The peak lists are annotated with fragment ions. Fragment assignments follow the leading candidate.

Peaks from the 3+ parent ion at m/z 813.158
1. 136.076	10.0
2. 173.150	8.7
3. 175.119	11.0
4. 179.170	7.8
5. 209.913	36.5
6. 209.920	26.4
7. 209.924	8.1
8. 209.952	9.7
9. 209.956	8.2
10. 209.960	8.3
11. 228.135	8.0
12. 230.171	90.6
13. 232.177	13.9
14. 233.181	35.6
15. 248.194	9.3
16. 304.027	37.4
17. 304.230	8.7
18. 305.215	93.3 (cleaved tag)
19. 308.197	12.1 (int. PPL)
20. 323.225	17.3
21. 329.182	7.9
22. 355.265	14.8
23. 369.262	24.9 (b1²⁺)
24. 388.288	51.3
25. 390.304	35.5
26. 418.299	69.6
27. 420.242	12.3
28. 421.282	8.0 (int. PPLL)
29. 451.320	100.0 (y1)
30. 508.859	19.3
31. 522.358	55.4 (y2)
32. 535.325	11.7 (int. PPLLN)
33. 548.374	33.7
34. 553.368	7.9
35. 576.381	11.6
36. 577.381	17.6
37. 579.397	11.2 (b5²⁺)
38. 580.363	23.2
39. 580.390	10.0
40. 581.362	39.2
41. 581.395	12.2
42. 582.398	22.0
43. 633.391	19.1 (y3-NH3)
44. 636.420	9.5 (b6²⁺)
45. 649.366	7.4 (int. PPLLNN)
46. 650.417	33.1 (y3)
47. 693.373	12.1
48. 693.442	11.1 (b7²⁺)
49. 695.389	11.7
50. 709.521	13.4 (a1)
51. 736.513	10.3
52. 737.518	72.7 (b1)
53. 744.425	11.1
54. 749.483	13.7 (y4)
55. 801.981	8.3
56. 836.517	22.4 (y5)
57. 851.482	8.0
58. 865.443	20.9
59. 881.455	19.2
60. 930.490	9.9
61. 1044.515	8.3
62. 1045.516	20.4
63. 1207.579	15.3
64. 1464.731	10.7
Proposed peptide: (tmtpro)-K(tmtpro)PPLLNNTDSVQAK(tmtpro) (99%)
Modified residues: a TMTpro tag on the N-terminus, a TMTpro tag on K1 and a TMTpro tag on K14
Chemical formula: C90[13C]21H188N22[15N]6O31
Backbone bonds with an ion: 9 of 13
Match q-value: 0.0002
From protein: Poly [ADP-ribose] polymerase 1 (Parp1, P27008)
Protein positions: 748-761

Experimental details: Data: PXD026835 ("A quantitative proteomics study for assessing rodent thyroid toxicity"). The biological material was derived from Rattus norvegicus. Sample details: strain: Wistar (RjHan:WI), male; material: liver; fraction: 1. Digestion enzyme: trypsin. Setup: Q Exactive HF, HCD.